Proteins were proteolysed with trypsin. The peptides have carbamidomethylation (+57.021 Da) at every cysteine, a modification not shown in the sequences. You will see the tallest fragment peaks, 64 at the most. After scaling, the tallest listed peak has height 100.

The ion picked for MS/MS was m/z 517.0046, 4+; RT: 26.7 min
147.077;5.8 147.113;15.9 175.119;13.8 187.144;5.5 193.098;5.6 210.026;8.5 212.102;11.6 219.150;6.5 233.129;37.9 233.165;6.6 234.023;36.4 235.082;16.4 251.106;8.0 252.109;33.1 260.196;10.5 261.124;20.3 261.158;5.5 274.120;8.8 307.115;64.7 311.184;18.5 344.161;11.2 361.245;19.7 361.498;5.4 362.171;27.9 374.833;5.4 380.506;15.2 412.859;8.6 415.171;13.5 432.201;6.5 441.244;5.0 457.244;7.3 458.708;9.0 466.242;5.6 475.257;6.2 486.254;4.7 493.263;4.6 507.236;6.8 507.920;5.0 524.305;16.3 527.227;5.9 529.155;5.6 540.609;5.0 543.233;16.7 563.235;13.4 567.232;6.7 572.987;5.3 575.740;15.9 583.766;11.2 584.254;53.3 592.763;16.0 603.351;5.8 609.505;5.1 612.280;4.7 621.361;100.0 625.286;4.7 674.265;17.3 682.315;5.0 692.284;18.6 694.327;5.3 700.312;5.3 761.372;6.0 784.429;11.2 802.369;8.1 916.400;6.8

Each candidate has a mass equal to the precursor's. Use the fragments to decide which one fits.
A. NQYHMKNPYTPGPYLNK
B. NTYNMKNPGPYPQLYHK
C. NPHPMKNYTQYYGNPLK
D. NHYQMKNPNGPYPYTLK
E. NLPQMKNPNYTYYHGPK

NHYQMKNPNGPYPYTLK (D). Ion types: b and y; matched: 8 for A, 1 for B, 4 for C, 17 for D and 1 for E.

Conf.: 0.99
Ion assignments: 621.361 = y5; 584.254 = b10-NH3 2+; 233.129 = PY-CO internal; 252.109 = b2; 362.171 = PYT internal; 261.124 = PY internal; 361.245 = y3; 311.184 = y5 2+; 674.265 = b5; 543.233 = b4; 235.082 = b2-NH3; 524.305 = y4; 592.763 = b10 2+; 147.113 = y1; 415.171 = b3; 212.102 = NP internal; 784.429 = y6; 344.161 = PYT-H2O internal; 583.766 = b10-H2O 2+; 260.196 = y2; 458.708 = b7 2+; 802.369 = b6; 916.400 = b7; 507.236 = b8 2+; 475.257 = PYTL internal; 603.351 = y5-H2O; 441.244 = y7 2+